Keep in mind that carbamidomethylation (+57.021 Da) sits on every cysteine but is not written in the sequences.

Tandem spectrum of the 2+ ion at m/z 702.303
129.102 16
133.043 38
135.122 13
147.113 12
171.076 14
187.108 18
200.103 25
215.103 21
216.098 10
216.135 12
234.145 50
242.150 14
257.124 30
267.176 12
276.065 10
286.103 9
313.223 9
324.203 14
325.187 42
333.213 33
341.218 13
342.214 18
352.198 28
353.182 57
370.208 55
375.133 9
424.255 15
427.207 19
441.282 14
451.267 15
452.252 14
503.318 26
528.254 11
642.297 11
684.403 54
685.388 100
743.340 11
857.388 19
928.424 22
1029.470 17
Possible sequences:
  VDCTANTNTCNK(+6.02) | 99%
Modified residues: a heavy SILAC label on K12; Calculated mass: 1402.5912 Da; Bond coverage: 9 of 11; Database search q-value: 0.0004; Protein's organism: Mus musculus; Neutral mass: 1402.591 Da; Order taken from the database: V1-D2, N11-K12
Fragment ions: imm C(cam) 133.043, y8 928.424, b2 215.103, y7 857.388, y3 427.207, a2 187.108, y9 1029.470, y1-H2O 135.122, y2 267.176, y6 743.340, y5 642.297, y4 528.254, b3 375.133

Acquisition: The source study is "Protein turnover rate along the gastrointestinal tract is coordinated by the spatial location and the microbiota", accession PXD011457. The sample is from Mus musculus. Experimental condition: treatment: germ-free. Protease for the digest: trypsin. Spectra were acquired by HCD fragmentation.